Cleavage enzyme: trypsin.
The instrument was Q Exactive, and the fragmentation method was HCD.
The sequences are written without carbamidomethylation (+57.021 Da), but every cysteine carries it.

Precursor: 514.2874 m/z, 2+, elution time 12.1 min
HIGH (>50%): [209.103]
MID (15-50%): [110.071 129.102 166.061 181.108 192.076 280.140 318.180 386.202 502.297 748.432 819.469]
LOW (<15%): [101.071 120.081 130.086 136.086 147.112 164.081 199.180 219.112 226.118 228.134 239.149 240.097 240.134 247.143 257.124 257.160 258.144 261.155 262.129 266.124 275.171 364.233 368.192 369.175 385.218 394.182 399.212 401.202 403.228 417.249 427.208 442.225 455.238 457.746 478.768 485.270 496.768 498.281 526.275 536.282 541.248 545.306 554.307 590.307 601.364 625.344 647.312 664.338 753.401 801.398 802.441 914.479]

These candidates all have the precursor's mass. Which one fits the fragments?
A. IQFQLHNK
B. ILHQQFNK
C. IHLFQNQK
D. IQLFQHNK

Selected: B, ILHQQFNK. For the b and y ions, the match counts are 4 for A, 9 for B, 7 for C and 6 for D.

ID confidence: almost certain, 99%
Interpreted peaks: imm. Q = 101.071, imm. H = 110.071, imm. F = 120.081, y1-H2O = 129.102, y1-NH3 = 130.086, y1 = 147.112, a2 = 199.180, y2 = 261.155, b3 = 364.233, y6^2+ = 401.202, y7^2+ = 457.746, y4 = 536.282, y5-NH3 = 647.312, y5 = 664.338, y6 = 801.398, y7 = 914.479